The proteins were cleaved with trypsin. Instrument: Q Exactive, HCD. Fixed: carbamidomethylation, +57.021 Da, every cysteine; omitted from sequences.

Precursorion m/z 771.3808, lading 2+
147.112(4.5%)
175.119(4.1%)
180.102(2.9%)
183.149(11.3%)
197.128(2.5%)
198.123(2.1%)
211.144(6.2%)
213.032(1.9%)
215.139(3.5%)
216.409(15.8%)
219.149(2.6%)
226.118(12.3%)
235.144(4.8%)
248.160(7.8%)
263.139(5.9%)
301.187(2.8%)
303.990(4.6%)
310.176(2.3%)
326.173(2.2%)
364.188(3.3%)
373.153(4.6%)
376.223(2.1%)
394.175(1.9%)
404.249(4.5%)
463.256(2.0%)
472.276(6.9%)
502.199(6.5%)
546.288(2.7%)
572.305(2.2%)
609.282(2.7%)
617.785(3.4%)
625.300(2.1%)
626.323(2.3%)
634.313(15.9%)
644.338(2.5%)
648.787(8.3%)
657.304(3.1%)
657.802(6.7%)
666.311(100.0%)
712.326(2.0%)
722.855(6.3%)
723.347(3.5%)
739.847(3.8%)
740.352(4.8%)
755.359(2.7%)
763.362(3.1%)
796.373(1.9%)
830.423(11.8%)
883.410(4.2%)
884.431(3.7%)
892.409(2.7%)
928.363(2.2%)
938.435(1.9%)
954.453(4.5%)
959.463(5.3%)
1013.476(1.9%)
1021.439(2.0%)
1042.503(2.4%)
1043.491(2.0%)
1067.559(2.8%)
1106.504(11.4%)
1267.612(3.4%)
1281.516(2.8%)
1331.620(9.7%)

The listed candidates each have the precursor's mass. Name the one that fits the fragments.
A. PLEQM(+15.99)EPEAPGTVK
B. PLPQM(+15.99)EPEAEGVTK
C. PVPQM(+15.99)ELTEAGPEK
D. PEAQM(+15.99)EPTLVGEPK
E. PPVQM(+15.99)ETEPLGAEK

B. Ion types: b and y; matched: 6 for A, 13 for B, 3 for C, 3 for D and 2 for E.

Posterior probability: 99%
Labelled peaks:
- y(1), 147.112
- a(2), 183.149
- PQ-CO internal, 198.123
- b(2), 211.144
- PQ internal, 226.118
- y(2), 248.160
- PQM(+15.99) internal, 373.153
- y(4), 404.249
- PQM(+15.99)E internal, 502.199
- y(11)^2, 617.785
- y(12)-CH4SO^2, 634.313
- y(12)-H2O^2, 657.304
- y(12)-NH3^2, 657.802
- y(12)^2, 666.311
- b(6), 712.326
- y(13)^2, 722.855
- y(8), 830.423
- b(8), 938.435
- y(9), 959.463
- y(10)-CH4SO, 1042.503
- y(10), 1106.504
- y(12)-CH4SO, 1267.612
- y(12), 1331.620